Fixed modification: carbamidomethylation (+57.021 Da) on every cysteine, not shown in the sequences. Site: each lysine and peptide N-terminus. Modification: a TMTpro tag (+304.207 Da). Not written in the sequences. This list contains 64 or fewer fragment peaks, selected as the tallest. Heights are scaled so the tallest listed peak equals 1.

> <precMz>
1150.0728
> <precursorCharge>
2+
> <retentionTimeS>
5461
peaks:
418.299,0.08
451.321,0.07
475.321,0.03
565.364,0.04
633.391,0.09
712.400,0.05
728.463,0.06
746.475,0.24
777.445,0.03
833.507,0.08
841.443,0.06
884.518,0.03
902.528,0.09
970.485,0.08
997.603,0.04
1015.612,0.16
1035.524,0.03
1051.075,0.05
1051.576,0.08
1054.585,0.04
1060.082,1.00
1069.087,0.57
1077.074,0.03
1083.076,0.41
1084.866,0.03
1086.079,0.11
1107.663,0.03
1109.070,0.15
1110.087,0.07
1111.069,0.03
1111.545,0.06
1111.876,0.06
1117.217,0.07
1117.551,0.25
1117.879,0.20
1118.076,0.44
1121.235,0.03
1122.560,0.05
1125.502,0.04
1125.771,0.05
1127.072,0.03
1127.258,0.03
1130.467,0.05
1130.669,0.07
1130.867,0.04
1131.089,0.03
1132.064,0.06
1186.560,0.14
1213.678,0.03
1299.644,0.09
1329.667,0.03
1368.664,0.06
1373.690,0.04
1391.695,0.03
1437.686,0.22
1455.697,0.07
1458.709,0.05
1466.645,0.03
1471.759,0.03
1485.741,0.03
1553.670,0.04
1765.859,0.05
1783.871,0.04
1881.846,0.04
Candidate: LGGTISS(ph)ISEEEM(ox)NK
Confidence: 99%
Modifications: phosphorylation on S7 and oxidation on M13; Molecular formula: C81[13C]14H162N19[15N]4O37PS; Precursor error: -0.0 ppm; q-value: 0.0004
Annotation: 418.299 [b1]; 451.321 [y1]; 475.321 [b2]; 565.364 [y2]; 633.391 [b4]; 712.400 [y3]; 728.463 [b5-H2O]; 746.475 [b5]; 777.445 [y4-CH4SO]; 833.507 [b6]; 841.443 [y4]; 902.528 [b7-H3PO4]; 970.485 [y5]; 1015.612 [b8-H3PO4]; 1035.524 [y6-CH4SO]; 1118.076 [precursor-CH4SO++]; 1122.560 [y7-CH4SO]; 1186.560 [y7]; 1299.644 [y8]; 1329.667 [b10]; 1368.664 [y9-H3PO4]; 1455.697 [y10-H3PO4]; 1458.709 [b11]; 1466.645 [y9]; 1553.670 [y10]; 1783.871 [y14-H3PO4]; 1881.846 [y14]

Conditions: Sample origin: Plasmodium falciparum 3D7. Saponin-lysed schizonts, urea extraction, LysC/trypsin digestion, TMTpro 18-plex labelling, SMOAC (TiO2 and Fe-NTA) phosphopeptide enrichment, high-pH reversed-phase fractionation; nanoLC on 50 cm EASY-Spray column, Orbitrap DDA with HCD MS2 and SPS MS3. Experimental condition: strain: 3D7; material: schizonts; treatment: compound 2 for 2 h then washout for 15 min; extract: phosphopeptides (SMOAC TiO2 and Fe-NTA), high pH reversed-phase fraction; tmt mix: PKG-GFP control, pkg T695A and pkg T695E lines (rapamycin treated), 3 biological x 2 technical replicates; fraction: 4. Peptides were produced with trypsin as the protease. Run on Orbitrap Eclipse, fragmented with CID.